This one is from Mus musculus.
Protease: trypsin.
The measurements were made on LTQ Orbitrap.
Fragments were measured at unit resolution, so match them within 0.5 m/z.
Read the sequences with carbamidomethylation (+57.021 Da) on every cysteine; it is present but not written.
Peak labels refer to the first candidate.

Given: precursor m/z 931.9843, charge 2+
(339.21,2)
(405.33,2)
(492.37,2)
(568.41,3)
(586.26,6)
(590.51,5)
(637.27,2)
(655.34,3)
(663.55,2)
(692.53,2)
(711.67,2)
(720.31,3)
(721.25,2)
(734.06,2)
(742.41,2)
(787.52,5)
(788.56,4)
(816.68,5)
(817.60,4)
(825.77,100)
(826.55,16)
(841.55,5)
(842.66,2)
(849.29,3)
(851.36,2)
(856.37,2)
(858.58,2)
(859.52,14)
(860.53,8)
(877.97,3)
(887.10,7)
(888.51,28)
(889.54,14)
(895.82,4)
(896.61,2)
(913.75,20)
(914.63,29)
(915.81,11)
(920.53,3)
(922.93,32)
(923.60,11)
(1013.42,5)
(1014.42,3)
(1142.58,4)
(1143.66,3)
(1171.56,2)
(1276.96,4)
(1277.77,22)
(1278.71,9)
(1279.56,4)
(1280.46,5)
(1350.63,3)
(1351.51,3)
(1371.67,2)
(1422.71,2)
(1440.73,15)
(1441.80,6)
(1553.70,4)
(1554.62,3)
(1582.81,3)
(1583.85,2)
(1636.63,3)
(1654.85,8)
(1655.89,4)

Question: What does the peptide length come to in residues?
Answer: 16 residues long.

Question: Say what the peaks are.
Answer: 692.53: y6 | 1277.77: y11 | 1440.73: y12 +Y | 1553.70: y13 +I | 1654.85: y14 +T | 586.26: b5 | 1171.56: b10 | 1582.81: b14 | 1422.71: y12-H2O | 568.41: b5-H2O | 655.34: a6 | 922.93: p-H2O^2 | 1278.71: y11+i | 1441.80: y12+i | 1554.62: y13+i | 1583.85: b14+i | 1655.89: y14+i

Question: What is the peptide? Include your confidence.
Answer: HATIYPTEEELQAVQK(+6)
Estimated probability: 99%